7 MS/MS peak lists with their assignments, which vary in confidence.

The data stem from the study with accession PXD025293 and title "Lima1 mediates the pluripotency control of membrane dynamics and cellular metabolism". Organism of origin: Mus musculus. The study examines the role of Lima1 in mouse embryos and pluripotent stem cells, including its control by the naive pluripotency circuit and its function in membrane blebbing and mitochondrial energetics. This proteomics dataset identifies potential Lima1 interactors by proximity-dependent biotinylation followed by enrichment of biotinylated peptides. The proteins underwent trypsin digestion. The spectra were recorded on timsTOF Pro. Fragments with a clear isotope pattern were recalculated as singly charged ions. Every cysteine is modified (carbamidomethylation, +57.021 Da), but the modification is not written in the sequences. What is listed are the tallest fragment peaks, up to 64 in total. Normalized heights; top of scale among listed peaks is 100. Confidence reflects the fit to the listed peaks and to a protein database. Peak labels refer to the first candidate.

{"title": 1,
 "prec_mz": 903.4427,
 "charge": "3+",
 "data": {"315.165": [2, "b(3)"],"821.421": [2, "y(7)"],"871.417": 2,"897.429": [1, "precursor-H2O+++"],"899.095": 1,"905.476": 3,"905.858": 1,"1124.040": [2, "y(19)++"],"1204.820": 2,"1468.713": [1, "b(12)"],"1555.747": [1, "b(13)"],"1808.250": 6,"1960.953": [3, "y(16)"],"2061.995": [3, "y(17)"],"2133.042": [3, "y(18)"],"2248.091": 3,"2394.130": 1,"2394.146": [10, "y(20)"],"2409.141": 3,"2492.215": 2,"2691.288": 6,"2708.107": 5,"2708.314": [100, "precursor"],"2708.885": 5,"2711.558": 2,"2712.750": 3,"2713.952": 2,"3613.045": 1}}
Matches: {"TNVFNATFHIWHSGQFGTINNFR": 0.90}

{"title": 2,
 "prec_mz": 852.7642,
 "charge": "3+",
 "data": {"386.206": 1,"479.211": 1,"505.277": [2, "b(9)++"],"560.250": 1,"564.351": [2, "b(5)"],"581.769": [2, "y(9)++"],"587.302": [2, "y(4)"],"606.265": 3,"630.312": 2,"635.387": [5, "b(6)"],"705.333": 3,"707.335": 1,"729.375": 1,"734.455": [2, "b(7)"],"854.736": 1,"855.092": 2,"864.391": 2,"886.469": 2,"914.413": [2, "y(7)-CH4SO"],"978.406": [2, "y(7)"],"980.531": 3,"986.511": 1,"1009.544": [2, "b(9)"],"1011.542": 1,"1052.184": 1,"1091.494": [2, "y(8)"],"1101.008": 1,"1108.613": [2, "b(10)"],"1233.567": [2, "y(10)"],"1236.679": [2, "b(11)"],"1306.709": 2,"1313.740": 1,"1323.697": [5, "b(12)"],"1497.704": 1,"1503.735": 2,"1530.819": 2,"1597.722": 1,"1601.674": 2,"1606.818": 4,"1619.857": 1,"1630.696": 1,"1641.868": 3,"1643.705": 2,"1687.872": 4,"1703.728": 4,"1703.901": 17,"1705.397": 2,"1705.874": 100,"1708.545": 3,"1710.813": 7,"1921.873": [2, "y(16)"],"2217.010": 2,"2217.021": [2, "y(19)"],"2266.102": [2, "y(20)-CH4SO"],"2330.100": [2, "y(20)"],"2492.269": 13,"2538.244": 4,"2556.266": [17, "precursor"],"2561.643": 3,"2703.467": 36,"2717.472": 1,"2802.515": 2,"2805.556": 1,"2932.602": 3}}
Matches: {"LILSHAVQM(+15.99)VQSAALDEM(+15.99)FQHR": 0.90}

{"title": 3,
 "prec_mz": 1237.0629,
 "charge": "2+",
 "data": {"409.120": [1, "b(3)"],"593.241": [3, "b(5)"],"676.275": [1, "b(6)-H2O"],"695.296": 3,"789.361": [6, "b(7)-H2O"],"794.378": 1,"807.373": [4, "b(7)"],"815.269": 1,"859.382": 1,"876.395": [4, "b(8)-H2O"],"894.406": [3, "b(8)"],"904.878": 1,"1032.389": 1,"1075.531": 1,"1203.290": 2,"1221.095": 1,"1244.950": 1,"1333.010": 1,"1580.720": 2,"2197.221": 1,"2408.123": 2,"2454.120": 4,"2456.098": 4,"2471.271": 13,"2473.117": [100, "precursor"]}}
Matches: {"TCM(+15.99)IATISPGM(+15.99)ASCENTLNTLR": 0.60, "anything else": 0.40}

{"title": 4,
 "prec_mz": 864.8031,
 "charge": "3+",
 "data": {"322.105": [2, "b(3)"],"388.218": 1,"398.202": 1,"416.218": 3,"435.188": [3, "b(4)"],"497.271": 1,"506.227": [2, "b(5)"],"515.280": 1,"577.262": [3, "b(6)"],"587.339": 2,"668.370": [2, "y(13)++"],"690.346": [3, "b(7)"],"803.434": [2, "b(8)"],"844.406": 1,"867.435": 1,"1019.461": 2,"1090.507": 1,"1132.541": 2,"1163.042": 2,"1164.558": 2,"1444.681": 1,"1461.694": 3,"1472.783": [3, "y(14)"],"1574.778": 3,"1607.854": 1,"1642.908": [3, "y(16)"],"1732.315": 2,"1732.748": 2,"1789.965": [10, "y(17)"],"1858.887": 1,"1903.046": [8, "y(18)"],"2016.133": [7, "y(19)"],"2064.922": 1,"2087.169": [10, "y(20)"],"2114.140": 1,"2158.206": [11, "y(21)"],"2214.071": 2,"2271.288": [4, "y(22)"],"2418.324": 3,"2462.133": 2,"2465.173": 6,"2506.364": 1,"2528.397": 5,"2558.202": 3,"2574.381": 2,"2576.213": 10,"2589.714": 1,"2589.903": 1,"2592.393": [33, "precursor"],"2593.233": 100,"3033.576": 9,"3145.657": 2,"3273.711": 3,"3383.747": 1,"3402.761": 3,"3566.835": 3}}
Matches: {"SSM(+15.99)IAALLFAVHPIHTEAVTGVVGR": 0.90}

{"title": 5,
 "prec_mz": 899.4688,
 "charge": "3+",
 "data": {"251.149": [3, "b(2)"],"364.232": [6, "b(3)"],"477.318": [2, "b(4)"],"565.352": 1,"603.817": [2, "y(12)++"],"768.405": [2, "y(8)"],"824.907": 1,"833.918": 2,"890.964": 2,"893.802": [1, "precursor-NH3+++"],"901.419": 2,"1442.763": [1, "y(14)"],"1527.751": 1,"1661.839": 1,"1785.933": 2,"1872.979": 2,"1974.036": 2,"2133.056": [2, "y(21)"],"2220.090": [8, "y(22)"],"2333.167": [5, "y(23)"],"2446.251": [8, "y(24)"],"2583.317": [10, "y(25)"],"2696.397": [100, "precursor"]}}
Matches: {"IHLLSCTSAGLTHVTSLHGGHAATVR": 0.90}

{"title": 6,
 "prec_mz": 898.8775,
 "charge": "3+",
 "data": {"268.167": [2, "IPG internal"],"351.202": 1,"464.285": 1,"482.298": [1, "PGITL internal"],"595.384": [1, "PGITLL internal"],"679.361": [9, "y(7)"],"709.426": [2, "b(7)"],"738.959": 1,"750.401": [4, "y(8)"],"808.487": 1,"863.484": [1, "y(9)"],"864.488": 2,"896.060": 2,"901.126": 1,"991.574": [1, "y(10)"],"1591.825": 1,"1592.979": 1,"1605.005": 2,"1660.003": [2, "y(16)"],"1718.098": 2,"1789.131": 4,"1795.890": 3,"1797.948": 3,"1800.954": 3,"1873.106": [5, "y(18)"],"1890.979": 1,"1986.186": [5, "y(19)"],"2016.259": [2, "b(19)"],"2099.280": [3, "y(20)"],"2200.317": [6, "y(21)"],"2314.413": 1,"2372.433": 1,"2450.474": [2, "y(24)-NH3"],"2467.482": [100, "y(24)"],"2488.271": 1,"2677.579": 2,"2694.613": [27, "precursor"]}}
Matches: {"NIPGITLLNVSKLNILKLAPGGHVGR": 0.90}

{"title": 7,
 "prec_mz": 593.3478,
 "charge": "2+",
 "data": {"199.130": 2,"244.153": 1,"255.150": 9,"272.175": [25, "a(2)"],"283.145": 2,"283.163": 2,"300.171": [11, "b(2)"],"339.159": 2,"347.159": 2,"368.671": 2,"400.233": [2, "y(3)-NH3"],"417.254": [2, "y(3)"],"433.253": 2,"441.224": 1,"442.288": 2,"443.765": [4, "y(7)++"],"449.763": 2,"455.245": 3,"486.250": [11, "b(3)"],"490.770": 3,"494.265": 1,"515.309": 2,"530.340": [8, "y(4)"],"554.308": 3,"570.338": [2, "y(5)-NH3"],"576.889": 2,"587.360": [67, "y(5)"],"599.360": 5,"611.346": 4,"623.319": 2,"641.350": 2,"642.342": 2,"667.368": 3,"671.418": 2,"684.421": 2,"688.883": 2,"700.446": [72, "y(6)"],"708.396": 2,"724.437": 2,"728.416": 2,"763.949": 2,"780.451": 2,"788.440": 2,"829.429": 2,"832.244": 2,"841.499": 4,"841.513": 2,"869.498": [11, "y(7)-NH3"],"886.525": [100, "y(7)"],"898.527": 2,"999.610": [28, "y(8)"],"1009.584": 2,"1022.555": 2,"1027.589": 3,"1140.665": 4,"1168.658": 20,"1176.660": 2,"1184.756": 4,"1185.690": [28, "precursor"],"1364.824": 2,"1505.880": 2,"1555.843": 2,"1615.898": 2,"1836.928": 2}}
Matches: {"WLWIGLNKR": 0.99}